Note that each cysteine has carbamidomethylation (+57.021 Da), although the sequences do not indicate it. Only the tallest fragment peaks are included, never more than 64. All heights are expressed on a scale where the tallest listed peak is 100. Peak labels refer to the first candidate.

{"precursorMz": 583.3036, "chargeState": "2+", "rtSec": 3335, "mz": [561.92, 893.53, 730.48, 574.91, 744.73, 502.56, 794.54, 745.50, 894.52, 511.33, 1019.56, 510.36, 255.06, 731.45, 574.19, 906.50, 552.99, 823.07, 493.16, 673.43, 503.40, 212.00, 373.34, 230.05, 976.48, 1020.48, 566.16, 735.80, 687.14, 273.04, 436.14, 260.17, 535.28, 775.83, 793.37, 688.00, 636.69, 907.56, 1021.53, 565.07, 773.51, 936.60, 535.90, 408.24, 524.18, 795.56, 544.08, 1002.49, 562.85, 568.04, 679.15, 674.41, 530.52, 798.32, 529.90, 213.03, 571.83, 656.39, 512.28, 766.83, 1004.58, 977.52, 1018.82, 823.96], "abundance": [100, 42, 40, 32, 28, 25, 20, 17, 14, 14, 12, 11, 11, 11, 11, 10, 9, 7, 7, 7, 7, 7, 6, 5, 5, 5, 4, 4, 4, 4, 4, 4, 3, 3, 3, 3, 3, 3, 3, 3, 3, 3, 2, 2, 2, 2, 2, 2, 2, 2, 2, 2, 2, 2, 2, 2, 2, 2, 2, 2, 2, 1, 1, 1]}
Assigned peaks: y2 = 260.17, y3 = 373.34, y4 = 510.36, y5 = 673.43, y6 = 730.48, y7 = 893.53, y8^2 = 511.33, b2 = 273.04, b3 = 436.14, b4 = 493.16, b6 = 793.37, b7 = 906.50, b8 = 1019.56, b2-H2O = 255.06, a3 = 408.24, precursor-H2O^2 = 574.19, y5 13C = 674.41, y6 13C = 731.45, y7 13C = 894.52, b7 13C = 907.56, b8 13C = 1020.48
Best hit: [Carbamyl]-TQYGYHIIK - high, 90%
PTMs: carbamylation on the N-terminus
Molecular formula: C54H80N14O15
Monoisotopic mass: 1164.5928 Da
Matched intensity: 40%
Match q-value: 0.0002
Protein match: Foldase protein PrsA (prsA, P24327)
Neutral mass: 1164.593 Da
Stretches of unproven order: none

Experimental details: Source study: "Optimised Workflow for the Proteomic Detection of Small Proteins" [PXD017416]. This one is from Bacillus subtilis subsp. subtilis str. 168. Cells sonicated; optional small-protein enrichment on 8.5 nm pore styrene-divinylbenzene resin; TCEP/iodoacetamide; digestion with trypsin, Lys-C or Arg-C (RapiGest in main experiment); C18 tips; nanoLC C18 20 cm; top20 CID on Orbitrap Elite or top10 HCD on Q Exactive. Conditions of this sample: strain: 168 trp+; material: cells; extract: Lys-C digest; method: LTQ Orbitrap Elite, CID. The protein sample was treated with trypsin for digestion. Fragmentation was done with CID. Fragment tolerance: 0.5 m/z.